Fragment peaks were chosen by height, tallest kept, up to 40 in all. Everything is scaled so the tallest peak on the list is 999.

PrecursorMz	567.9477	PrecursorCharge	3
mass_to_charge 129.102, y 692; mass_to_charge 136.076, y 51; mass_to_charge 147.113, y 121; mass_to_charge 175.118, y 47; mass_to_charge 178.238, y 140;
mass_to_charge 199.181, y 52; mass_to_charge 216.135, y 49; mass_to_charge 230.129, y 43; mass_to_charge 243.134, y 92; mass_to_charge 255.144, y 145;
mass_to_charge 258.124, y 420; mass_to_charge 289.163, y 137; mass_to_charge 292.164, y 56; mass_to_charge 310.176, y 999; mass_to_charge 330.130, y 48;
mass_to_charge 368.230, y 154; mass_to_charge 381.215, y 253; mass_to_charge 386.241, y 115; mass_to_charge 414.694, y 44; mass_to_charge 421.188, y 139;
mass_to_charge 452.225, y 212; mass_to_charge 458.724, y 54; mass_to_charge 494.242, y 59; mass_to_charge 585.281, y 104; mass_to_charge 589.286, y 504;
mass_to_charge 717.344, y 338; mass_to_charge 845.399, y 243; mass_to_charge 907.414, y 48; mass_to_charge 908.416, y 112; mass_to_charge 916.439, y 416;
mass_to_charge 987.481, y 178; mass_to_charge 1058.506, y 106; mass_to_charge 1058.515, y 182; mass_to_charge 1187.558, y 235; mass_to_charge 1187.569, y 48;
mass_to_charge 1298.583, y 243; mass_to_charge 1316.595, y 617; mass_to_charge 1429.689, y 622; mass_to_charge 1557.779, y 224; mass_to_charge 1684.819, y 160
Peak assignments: 175.118 [y1+ +R], 289.163 [y2+ +N], 452.225 [y3+ +Y], 589.286 [y4+ +H], 717.344 [y5+ +Q], 845.399 [y6+ +Q], 916.439 [y7+ +A], 458.724 [y7++], 987.481 [y8+ +A], 494.242 [y8++], 1058.515 [y9+ +A], 1187.558 [y10+ +E], 1316.595 [y11+ +E], 1429.689 [y12+ +L], 1557.779 [y13+ +K], 386.241 [b4+], 414.694 [y6-NH3++], 585.281 [y10-H2O++], 1298.583 [y11-H2O+], 255.144 [b3-H2O+], 368.230 [b4-H2O+], 216.135 [SK internal], 243.134 [LE internal], 330.130 [EEA internal], 136.076 [imm(Y)]
Proposed peptides: {"GSKLEEAAAQQHYNR": "confident, 99%"}
Modifications: none
Chemical formula: C71H112N24O25
Calculated monoisotopic mass: 1700.8230 Da
Precursor error: -1.0 ppm
Share of listed intensity explained: 60%
Backbone bonds with an ion: 13 of 14
From protein: Spectrin alpha chain isoform X1 (LOC113494614, A0A7E5VKL6)
Species: Trichoplusia ni
Precursor neutral mass: 1700.821 Da
Order taken from the database: G1-S2

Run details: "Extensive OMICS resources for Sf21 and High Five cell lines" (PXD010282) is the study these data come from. Organisms in this study: Spodoptera frugiperda and Trichoplusia ni. Sample details: strain: High Five; material: cells; extract: tryptic peptides, high pH reversed-phase prefractionated; method: MaxQuant Andromeda peak list, HCD FTMS. Protein cleavage by trypsin. Fragment peaks have been charge-reduced to 1+ wherever their charge could be determined.